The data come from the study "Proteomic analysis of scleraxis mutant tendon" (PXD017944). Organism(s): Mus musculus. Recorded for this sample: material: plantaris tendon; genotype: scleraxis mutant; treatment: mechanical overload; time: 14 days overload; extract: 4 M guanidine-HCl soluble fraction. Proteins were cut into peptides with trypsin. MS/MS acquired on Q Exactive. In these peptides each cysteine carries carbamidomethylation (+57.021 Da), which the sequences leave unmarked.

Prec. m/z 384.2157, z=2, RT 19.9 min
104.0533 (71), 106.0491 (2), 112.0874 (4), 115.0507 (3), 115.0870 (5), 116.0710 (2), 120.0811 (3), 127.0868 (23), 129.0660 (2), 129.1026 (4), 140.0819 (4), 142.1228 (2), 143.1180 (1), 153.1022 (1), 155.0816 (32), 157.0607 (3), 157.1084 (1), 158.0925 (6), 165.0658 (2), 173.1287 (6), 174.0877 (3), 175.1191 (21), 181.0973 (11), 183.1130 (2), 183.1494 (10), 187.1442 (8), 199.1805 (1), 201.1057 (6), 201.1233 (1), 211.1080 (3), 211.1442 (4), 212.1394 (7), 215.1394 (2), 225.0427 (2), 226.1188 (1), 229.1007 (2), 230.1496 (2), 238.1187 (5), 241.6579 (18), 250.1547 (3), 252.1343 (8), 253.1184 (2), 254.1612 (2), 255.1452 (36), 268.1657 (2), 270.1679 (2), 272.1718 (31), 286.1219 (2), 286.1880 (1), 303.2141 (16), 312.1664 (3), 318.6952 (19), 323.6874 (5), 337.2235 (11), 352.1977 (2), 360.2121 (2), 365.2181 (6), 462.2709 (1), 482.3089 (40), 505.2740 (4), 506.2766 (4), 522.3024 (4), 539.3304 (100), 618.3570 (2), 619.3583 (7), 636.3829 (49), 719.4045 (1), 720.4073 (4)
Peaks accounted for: 175.1191 y1 +R, 272.1718 y2 +P, 482.3089 y4 +PL, 241.6579 y4^2+, 539.3304 y5 +G, 270.1679 y5^2+, 636.3829 y6 +P, 318.6952 y6^2+, 229.1007 b2 +MP, 286.1219 b3 +G, 157.1084 y1-H2O, 158.0925 y1-NH3, 254.1612 y2-H2O, 255.1452 y2-NH3, 522.3024 y5-NH3, 619.3583 y6-NH3, 201.1057 a2, 127.0868 internal-PG-CO, 155.0816 internal-PG, 183.1494 internal-PL-CO, 211.1442 internal-PL, 252.1343 internal-PGP, 268.1657 internal-GPL, 365.2181 internal-PGPL, 462.2709 internal-PGPLP, 104.0533 imm. M, 112.0874 imm. R-NH3
Possible identities:
  MPGPLPR, 98%
Modified residues: none
Elemental formula: C34H58N10O8S
Mass error: +1.1 ppm
Explained intensity: 78%
Bond coverage: 5 of 6
Protein match: Fibromodulin (Fmod, P50608)
Location: 170-176
Taxon: Mus musculus
Order taken from the database: P4-L5